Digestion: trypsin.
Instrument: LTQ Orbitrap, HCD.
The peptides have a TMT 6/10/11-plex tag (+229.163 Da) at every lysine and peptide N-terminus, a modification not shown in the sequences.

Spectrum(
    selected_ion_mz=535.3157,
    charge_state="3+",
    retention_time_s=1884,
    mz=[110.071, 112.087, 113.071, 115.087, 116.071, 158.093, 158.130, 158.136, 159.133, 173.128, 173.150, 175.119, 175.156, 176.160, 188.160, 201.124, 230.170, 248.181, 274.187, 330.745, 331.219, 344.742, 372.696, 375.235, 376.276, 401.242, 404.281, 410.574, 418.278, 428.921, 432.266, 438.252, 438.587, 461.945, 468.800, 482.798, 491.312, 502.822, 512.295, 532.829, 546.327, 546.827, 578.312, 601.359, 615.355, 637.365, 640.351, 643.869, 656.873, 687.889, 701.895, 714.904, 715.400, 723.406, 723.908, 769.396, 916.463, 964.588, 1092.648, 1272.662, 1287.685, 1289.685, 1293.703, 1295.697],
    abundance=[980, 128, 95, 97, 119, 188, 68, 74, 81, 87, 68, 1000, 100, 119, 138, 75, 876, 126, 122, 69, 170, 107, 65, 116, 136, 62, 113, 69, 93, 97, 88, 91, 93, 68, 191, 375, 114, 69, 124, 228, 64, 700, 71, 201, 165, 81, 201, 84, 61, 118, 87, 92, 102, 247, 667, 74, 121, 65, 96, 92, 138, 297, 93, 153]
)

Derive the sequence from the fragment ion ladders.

The precursor sits at m/z 535.3157 with charge 3+, so the neutral mass is 1602.925 Da.

In the y series, reading runs from the C-terminus and begins at water plus a proton (19.018):
y1 175.119: +156.101 = R
y2 274.187: +99.068 = V
y3 375.235: +101.048 = T
y4 512.295: +137.060 = H
y5 640.351: +128.056 = Q
y6 769.396: +129.045 = E
y7 916.463: +147.067 = F
Remainder from the last y ion to MH+: 687.47 = tentatively K(+229.16) + T, after taking off the terminal +229.16, order unknown

From a start of one proton (1.007), the b ions read from the N-terminal end:
b1 331.219: +330.212 = T with the terminal +229.16
b ion 964.588: +633.369 = a gap, left open
b ion 1092.648: +128.060 = Q

Across the two ladders, b 331.219 to the complement of y 916.463: 357.26 = K(+229.16)

TKFEQHTVR matches; calculated mass 1602.925 Da.

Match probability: 99%
Peak labels:
- Imm-H, 110.071
- Imm-R-NH3, 112.087
- y1-NH3+, 158.093
- int TV-CO, 173.128
- y1+, 175.119
- int TV, 201.124
- cleaved tag, 230.170
- y2+, 274.187
- b1+, 331.219
- b2++, 344.742
- y3+, 375.235
- b3++, 418.278
- b4++, 482.798
- y4+, 512.295
- b5++, 546.827
- b6++, 615.355
- y8++, 637.365
- y5+, 640.351
- b7-H2O++, 656.873
- y6+, 769.396
- y7+, 916.463
- b4+, 964.588
- b5+, 1092.648